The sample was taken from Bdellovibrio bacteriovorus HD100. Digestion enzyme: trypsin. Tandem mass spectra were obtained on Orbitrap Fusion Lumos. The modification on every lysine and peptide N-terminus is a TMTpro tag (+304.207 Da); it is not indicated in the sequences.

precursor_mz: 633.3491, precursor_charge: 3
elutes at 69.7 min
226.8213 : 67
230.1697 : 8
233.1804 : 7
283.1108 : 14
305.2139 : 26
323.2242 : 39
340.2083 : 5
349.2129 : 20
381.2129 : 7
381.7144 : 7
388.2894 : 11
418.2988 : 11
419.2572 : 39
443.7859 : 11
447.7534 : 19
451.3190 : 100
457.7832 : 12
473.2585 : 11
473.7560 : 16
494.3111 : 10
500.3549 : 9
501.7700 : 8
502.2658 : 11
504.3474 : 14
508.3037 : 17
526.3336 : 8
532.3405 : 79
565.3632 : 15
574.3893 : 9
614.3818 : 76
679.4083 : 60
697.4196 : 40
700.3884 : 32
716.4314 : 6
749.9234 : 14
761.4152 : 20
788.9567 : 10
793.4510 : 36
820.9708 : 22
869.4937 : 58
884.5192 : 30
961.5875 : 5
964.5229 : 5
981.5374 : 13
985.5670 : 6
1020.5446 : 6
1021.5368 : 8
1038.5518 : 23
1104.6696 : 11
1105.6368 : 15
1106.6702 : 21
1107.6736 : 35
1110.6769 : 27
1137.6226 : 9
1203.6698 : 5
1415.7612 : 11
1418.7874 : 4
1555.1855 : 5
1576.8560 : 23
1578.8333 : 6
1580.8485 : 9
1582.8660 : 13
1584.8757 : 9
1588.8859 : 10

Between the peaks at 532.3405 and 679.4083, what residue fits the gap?
That is a gap of 147.0678, so it matches phenylalanine (F) (residue mass 147.0684).

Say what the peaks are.
451.3190,y1
614.3818,y2
761.4152,y3
381.2129,y3++
419.2572,b1
532.3405,b2
679.4083,b3
793.4510,b4
981.5374,b6
1038.5518,b7
1137.6226,b8
697.4196,y3-CH4SO
349.2129,y3-CH4SO++
1020.5446,b7-H2O
504.3474,a2
305.2139,tag ion

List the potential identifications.
NLFNTSGVM(ox)YK
How sure: 99%

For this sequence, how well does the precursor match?
Expected m/z 633.3494; deviation -0.5 ppm.

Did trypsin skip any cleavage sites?
The peptide contains none.